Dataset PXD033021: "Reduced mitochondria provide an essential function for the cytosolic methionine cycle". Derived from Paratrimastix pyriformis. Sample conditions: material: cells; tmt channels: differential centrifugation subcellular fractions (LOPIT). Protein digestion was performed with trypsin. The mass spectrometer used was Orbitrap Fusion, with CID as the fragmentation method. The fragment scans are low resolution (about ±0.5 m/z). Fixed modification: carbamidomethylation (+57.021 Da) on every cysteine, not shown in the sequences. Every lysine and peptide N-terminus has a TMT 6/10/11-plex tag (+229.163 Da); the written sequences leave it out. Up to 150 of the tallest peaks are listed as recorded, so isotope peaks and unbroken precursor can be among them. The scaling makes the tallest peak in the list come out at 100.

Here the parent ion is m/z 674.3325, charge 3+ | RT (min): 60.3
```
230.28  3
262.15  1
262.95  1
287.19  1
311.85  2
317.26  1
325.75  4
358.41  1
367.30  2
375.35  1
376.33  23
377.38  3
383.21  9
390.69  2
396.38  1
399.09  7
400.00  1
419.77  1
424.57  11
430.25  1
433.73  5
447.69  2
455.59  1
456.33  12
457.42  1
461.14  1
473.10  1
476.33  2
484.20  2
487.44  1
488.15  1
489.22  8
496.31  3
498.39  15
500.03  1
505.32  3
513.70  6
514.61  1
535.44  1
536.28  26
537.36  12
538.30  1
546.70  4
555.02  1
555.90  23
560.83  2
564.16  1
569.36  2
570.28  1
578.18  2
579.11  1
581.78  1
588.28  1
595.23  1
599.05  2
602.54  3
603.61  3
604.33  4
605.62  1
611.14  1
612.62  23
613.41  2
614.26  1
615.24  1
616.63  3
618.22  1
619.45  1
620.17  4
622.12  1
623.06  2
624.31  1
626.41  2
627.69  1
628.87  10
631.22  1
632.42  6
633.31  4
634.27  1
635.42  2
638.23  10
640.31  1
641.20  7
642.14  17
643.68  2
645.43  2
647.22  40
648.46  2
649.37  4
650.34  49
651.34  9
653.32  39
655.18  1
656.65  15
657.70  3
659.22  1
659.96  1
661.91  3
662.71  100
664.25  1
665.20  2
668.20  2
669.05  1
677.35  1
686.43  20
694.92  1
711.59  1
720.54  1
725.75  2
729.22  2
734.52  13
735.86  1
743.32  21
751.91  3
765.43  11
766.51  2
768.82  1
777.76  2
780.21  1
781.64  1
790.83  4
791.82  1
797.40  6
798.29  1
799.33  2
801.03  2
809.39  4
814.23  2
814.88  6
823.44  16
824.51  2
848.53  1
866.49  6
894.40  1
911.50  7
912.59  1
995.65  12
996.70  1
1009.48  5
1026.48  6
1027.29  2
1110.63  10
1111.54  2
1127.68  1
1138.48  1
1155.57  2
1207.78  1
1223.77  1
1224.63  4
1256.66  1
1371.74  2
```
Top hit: GHLLDTEDNM[+15.9949]NCK - near certain, 99%
Calculated monoisotopic mass: 2019.9760 Da; Bonds covered: 9 of 12; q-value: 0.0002; Protein match: Small nuclear ribonucleoprotein Sm D3 (PAPYR_3121, A0ABQ8UPX6); Residues: 30-42; Protein's organism: Paratrimastix pyriformis; Measured neutral mass: 2019.976 Da; Order not fixed by the main ion series: G1-H2, L3-D5
Identified fragments: 376.33 y1, 536.28 y2, 650.34 y3, 797.40 y4, 911.50 y5, 456.33 y5^2+, 1026.48 y6, 513.70 y6^2+, 628.87 y8^2+, 799.33 y11^2+, 765.43 b5, 383.21 b5^2+, 866.49 b6, 433.73 b6^2+, 995.65 b7, 498.39 b7^2+, 1110.63 b8, 555.90 b8^2+, 1224.63 b9, 612.62 b9^2+, 823.44 b12^2+, 1009.48 y6-NH3, 489.22 b7-H2O^2+, 686.43 y9^2+ or b10^2+, 734.52 b11-H2O^2+ or y10-NH3^2+, 743.32 b11^2+ or y10^2+, 377.38 y1 isotope, 651.34 y3 isotope, 766.51 b5 isotope, 798.29 y4 isotope, 912.59 y5 isotope, 996.70 b7 isotope, 1027.29 y6 isotope, 1111.54 b8 isotope